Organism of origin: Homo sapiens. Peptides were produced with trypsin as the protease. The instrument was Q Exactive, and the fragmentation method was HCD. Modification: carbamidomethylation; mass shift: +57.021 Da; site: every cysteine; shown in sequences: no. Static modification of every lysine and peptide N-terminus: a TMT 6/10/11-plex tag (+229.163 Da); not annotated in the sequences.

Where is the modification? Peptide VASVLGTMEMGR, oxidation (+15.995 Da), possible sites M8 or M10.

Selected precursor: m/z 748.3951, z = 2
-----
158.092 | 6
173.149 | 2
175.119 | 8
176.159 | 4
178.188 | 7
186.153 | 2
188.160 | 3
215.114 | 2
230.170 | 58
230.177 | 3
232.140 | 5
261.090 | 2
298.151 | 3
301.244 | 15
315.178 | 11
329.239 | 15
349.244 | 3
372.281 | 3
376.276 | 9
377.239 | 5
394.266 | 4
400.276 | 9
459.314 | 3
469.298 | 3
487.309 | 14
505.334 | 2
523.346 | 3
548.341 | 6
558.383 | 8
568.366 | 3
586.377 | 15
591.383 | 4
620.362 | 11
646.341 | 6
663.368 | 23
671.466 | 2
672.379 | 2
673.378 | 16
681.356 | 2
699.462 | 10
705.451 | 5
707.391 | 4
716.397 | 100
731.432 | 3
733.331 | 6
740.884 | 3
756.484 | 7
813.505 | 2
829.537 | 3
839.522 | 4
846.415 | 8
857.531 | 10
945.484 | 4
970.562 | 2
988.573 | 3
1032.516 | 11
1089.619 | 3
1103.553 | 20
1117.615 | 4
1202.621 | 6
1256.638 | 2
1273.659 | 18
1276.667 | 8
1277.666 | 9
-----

The modification is on M10: VASVLGTMEM(+15.99)GR. With the modification on M10 there is a fit to b8 at 988.573 and b9 at 1117.615; with it on M8 there is not.

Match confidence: 99%
Fragment ions:
175.119	y1
232.140	y2
329.239	b1
400.276	b2
487.309	b3
586.377	b4
699.462	b5
756.484	b6
857.531	b7
988.573	b8
1117.615	b9
158.092	y1-NH3
215.114	y2-NH3
315.178	y3-CH4SO
733.331	y7-CH4SO
846.415	y8-CH4SO
945.484	y9-CH4SO
1032.516	y10-CH4SO
1103.553	y11-CH4SO
469.298	b3-H2O
568.366	b4-H2O
839.522	b7-H2O
970.562	b8-H2O
301.244	a1
372.281	a2
459.314	a3
558.383	a4
671.466	a5
829.537	a7
1089.619	a9
716.397	precursor-CH4SO^2+
230.170	cleaved tag